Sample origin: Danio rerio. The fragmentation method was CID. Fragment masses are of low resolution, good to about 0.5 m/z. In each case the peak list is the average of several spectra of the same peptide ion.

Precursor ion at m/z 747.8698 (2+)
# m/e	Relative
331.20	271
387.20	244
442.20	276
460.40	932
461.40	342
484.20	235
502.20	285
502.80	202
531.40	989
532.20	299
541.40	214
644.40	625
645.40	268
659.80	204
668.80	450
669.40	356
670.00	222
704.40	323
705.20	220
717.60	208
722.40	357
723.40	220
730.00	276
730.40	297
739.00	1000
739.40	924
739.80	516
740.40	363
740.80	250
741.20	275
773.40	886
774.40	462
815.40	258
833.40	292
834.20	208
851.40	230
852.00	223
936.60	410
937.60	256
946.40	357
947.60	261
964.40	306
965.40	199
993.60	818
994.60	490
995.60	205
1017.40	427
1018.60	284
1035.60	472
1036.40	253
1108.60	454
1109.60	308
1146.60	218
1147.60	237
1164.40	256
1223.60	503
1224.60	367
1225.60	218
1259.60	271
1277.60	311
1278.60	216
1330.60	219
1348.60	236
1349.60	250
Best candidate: GTIDDGYEIAEIAK, 0.99
Modifications: none
Fragment assignments:
* 739.00 = p-H2O++
* 531.40 = y5+
* 460.40 = y4+
* 773.40 = y7+
* 993.60 = y9+
* 644.40 = y6+
* 1223.60 = y11+
* 994.60 = y9+ iso1
* 1035.60 = b10+
* 774.40 = y7+ iso1
* 1108.60 = y10+
* 936.60 = y8+
* 1224.60 = y11+ iso1
* 722.40 = b7+
* 461.40 = y4+ iso1
* 704.40 = b7-H2O+
* 1277.60 = b12+
* 1109.60 = y10+ iso1
* 964.40 = b9+
* 833.40 = b8-H2O+
* 502.20 = b5+
* 331.20 = y3+
* 1259.60 = b12-H2O+
* 645.40 = y6+ iso1
* 937.60 = y8+ iso1
* 1036.40 = b10+ iso1
* 1349.60 = b13+ iso1
* 387.20 = b4+
* 1348.60 = b13+
* 484.20 = b5-H2O+
* 851.40 = b8+
* 723.40 = b7+ iso1
* 1330.60 = b13-H2O+
* 1146.60 = b11-H2O+
* 1278.60 = b12+ iso1
* 541.40 = b6-H2O+
* 965.40 = b9+ iso1